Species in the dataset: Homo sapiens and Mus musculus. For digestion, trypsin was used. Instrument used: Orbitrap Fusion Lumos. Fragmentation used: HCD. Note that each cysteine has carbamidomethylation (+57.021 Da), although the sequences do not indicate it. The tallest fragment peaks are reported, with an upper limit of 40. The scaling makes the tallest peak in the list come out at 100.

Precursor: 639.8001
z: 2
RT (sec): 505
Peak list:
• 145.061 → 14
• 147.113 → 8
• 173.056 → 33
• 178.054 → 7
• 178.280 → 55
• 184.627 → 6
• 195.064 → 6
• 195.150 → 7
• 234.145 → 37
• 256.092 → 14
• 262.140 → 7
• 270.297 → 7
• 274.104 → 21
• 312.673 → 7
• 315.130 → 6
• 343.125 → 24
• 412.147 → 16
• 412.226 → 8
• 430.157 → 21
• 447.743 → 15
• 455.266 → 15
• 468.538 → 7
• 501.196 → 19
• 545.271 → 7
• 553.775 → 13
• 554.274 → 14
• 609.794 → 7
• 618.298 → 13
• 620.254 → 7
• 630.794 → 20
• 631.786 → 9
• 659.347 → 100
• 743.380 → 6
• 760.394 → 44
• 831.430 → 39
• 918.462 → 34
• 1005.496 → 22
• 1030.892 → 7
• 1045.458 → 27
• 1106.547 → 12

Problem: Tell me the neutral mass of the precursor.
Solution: Evaluating 2 × (m/z − 1.00728) gives 1277.586 Da.

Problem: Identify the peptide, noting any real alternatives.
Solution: (+43.01)-ETSSATPGRDSK [very likely, 90%]

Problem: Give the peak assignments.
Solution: 145.061 [a1+] | 147.113 [y1+] | 173.056 [b1+] | 234.145 [y2+] | 256.092 [b2-H2O+] | 274.104 [b2+] | 343.125 [b3-H2O+] | 430.157 [b4-H2O+] | 501.196 [b5-H2O+] | 545.271 [y5-NH3+] | 553.775 [y11++] | 554.274 [y11++ iso1] | 620.254 [b6+] | 630.794 [p-H2O++] | 659.347 [y6+] | 760.394 [y7+] | 831.430 [y8+] | 918.462 [y9+] | 1005.496 [y10+] | 1045.458 [b10+] | 1106.547 [y11+]

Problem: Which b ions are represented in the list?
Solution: b1, b2, b6 and b10.

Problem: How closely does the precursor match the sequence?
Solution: The calculated m/z equals 639.7997; accordingly, the error equals +0.7 ppm.